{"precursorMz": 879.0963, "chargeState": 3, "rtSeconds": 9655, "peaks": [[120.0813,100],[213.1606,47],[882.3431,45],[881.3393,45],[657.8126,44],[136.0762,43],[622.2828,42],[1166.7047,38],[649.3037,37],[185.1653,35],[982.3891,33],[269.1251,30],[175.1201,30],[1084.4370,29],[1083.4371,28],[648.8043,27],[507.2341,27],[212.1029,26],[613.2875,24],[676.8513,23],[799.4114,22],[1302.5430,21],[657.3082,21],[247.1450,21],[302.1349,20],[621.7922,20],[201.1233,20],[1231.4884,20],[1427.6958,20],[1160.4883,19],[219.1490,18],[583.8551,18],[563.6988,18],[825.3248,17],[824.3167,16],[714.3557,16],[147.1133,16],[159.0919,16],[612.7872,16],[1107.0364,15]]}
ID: PEC[Carbamidomethyl]WDGEHDIETPYGLLHVVIR [low]
Neutral mass: 2634.267 Da
What each peak is: 136.08 is imm Y | 159.09 is imm W | 175.12 is y1 | 563.70 is b9 2+ | 583.86 is y10 2+ | 1166.70 is y10

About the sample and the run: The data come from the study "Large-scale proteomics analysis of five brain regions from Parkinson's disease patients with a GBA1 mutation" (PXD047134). The origin of the sample is Homo sapiens. The proteins underwent trypsin digestion. The spectra come from Q Exactive HF, and fragmentation was by HCD.